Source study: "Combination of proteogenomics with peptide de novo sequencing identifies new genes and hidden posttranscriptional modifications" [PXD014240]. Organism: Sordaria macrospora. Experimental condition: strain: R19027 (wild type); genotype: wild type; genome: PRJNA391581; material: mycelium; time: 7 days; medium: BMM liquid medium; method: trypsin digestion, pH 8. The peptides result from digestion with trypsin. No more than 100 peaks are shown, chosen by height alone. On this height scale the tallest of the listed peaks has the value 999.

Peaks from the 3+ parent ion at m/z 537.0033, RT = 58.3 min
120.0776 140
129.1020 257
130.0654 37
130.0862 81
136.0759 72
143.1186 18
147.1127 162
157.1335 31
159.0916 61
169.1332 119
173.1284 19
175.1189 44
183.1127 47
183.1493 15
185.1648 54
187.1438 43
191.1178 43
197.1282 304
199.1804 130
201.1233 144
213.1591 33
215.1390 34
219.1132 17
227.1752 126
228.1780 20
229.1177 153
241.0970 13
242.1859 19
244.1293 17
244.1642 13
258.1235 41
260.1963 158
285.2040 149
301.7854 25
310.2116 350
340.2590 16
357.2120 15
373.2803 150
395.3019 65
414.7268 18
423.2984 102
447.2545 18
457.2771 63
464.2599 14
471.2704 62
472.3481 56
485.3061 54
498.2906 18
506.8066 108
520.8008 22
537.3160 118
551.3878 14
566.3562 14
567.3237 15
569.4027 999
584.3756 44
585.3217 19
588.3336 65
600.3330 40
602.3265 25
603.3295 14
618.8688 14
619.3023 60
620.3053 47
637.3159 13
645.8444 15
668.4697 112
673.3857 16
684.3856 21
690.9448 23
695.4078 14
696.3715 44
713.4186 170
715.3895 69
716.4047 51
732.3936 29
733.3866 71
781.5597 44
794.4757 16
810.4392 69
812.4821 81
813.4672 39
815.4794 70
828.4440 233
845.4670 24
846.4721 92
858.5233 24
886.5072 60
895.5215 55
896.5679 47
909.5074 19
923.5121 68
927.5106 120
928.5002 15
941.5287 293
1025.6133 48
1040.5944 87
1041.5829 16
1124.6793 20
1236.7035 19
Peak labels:
147.1127 → y1
260.1963 → y2
373.2803 → y3
187.1438 → y3 2+
472.3481 → y4
569.4027 → y5
285.2040 → y5 2+
668.4697 → y6
781.5597 → y7
1025.6133 → y9
1124.6793 → y10
690.9448 → y12 2+
229.1177 → b2
357.2120 → b3
485.3061 → b4
584.3756 → b5
713.4186 → b6
828.4440 → b7
414.7268 → b7 2+
941.5287 → b8
471.2704 → b8 2+
1040.5944 → b9
520.8008 → b9 2+
1236.7035 → b11
618.8688 → b11 2+
129.1020 → y1-H2O
130.0862 → y1-NH3
242.1859 → y2-H2O
695.4078 → b6-H2O
810.4392 → b7-H2O
923.5121 → b8-H2O
201.1233 → a2
169.1332 → internal-VP-CO
185.1648 → internal-LV-CO
197.1282 → internal-VP
199.1804 → internal-IL-CO
213.1591 → internal-LV
227.1752 → internal-IL
244.1293 → internal-DK
310.2116 → internal-LVP
423.2984 → internal-PVIL
228.1780 → internal-IL iso1
Assignment: LDKKVEDLVPVILK (prob. 0.99)
Mods: none
Precursor error: +1.2 ppm
Explained intensity: 68%
Backbone bonds with an ion: 12 of 13
Protein's organism: Sordaria macrospora
Order not shown by the fragments: L1-D2